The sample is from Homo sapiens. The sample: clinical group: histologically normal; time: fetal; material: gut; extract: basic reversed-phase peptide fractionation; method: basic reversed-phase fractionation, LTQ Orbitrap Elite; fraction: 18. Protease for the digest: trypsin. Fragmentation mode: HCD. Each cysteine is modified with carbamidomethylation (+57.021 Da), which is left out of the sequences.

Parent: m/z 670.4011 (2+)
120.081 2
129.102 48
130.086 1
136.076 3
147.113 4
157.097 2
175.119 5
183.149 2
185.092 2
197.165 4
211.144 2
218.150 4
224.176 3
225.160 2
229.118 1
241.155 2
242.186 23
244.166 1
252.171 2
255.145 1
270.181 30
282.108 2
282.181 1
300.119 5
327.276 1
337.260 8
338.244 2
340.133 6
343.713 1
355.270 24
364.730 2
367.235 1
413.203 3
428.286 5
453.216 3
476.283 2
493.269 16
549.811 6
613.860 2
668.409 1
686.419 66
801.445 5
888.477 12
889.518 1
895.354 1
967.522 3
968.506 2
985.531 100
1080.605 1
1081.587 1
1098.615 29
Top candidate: IKLPSDPISTLR
Confidence: 0.99
Mods: none; Formula: C60H106N16O18; Monoisotopic mass: 1338.7871 Da; Species: Homo sapiens; Measured neutral mass: 1338.788 Da; Order not fixed by the main ion series: P7-I8, S9-L11
Peak labels:
120.081 2 ?
129.102 48 ?
130.086 1 ?
136.076 3 ?
147.113 4 ?
157.097 2 PS-28 internal
175.119 5 y1
183.149 2 LP-28 internal
185.092 2 PS internal
197.165 4 ?
211.144 2 LP internal
218.150 4 ?
224.176 3 b2-18
225.160 2 b2-17
229.118 1 ?
241.155 2 ?
242.186 23 b2
244.166 1 ?
252.171 2 ?
255.145 1 ?
270.181 30 ?
282.108 2 PSD-18 internal
282.181 1 ?
300.119 5 PSD internal
327.276 1 a3
337.260 8 b3-18
338.244 2 b3-17
340.133 6 ?
343.713 1 y6^2+
355.270 24 b3
364.730 2 ?
367.235 1 ?
413.203 3 LPSD internal
428.286 5 ?
453.216 3 ?
476.283 2 y4
493.269 16 y9^2+
549.811 6 y10^2+
613.860 2 y11^2+
668.409 1 y6-18
686.419 66 y6
801.445 5 y7
888.477 12 y8
889.518 1 ?
895.354 1 ?
967.522 3 y9-18
968.506 2 y9-17
985.531 100 y9
1080.605 1 y10-18
1081.587 1 y10-17
1098.615 29 y10